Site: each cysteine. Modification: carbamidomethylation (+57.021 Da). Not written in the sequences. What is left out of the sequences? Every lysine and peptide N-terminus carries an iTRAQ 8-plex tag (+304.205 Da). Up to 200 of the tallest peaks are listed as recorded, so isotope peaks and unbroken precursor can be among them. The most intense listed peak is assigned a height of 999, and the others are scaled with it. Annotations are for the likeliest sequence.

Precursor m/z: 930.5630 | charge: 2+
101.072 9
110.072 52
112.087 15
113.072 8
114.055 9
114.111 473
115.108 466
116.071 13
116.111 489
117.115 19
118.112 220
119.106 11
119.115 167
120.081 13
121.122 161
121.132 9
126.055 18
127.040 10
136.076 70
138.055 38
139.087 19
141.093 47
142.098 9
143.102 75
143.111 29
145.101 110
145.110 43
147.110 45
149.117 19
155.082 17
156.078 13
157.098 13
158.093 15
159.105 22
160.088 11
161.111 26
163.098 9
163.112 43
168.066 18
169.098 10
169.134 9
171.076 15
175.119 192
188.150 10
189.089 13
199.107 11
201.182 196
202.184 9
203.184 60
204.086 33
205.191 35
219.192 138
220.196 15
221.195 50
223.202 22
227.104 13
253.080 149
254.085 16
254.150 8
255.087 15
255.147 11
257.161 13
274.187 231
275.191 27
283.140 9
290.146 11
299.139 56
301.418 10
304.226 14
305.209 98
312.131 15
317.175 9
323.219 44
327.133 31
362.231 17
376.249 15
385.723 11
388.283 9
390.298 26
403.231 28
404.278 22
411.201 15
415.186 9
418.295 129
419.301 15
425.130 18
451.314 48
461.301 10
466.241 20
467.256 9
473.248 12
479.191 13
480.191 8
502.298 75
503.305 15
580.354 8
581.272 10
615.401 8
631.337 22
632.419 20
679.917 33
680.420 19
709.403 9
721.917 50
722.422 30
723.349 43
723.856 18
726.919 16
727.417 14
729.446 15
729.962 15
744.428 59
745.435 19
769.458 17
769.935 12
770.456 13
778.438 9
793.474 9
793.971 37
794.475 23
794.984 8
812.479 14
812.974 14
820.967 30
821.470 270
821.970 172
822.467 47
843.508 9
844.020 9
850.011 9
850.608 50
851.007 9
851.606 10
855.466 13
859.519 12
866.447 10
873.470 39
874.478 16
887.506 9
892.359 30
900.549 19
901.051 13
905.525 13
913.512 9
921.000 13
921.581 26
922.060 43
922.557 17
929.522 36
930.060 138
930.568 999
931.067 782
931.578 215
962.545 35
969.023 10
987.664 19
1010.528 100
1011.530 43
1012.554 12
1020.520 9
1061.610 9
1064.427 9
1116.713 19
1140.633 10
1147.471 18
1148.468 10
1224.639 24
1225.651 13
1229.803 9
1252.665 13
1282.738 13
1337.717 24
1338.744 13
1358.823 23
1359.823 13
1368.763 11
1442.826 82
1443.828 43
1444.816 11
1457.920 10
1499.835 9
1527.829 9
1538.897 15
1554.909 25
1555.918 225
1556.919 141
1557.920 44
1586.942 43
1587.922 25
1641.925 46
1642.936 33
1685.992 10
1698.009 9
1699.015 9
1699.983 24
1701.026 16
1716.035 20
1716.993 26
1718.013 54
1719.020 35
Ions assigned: 110.072 immonium H, 112.087 immonium R-NH3, 114.111 reporter, 115.108 reporter, 116.111 reporter, 117.115 reporter, 118.112 reporter, 119.106 reporter, 119.115 reporter, 121.122 reporter, 158.093 y1-NH3, 175.119 y1, 257.161 y2-NH3, 274.187 y2, 275.191 y2 isotope, 390.298 a1, 403.231 y3, 418.295 b1, 419.301 b1 isotope, 502.298 y4, 503.305 y4 isotope, 615.401 b5^2, 631.337 y5, 679.917 b6^2, 680.420 b6^2 isotope, 721.917 y9^2, 722.422 y9^2 isotope, 729.446 b7^2, 744.428 y6, 745.435 y6 isotope, 793.971 b8^2, 794.475 b8^2 isotope, 843.508 b9^2, 850.608 b2, 851.606 b2 isotope, 855.466 y7-H2O, 873.470 y7, 874.478 y7 isotope, 922.060 prec-NH3^2, 922.557 prec-NH3^2 isotope, 930.568 prec^2, 931.067 prec^2 isotope, 987.664 b3, 1010.528 y8, 1011.530 y8 isotope, 1116.713 b4, 1358.823 b6, 1359.823 b6 isotope, 1442.826 y9, 1443.828 y9 isotope, 1586.942 b8, 1685.992 b9
Rank 1: IKHELEVEVR (confidence 0.99)
Mods: only the fixed ones | Precursor error: +1.3 ppm | Intensity explained: 55% | Neutral mass: 1859.111 Da | Stretches of unproven order: none

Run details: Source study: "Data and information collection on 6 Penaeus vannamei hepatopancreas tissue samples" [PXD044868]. Species sampled: Penaeus vannamei. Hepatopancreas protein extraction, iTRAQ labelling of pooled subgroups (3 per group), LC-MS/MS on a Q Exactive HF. Recorded for this sample: material: hepatopancreas; treatment: white spot syndrome virus infection; time: 12 h post infection. Proteolysis: trypsin. Analysis was carried out on Q Exactive HF.